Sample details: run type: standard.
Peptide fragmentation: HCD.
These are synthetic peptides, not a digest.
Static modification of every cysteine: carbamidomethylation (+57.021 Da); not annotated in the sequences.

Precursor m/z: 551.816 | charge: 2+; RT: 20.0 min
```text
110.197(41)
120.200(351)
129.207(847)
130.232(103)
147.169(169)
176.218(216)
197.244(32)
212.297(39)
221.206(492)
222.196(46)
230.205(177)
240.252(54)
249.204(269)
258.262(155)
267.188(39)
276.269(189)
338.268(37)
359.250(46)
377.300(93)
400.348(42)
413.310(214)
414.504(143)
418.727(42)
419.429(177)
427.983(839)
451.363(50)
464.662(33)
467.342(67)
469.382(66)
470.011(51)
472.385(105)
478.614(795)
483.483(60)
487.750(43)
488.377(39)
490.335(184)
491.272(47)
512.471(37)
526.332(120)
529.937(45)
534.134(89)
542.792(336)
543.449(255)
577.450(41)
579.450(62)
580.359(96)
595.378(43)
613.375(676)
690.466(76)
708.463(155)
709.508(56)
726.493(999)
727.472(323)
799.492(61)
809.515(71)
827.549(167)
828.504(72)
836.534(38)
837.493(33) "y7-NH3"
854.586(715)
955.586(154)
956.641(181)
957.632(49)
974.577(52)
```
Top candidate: FTKLSLHEK - possible, 60%
Observed mass: 1101.617 Da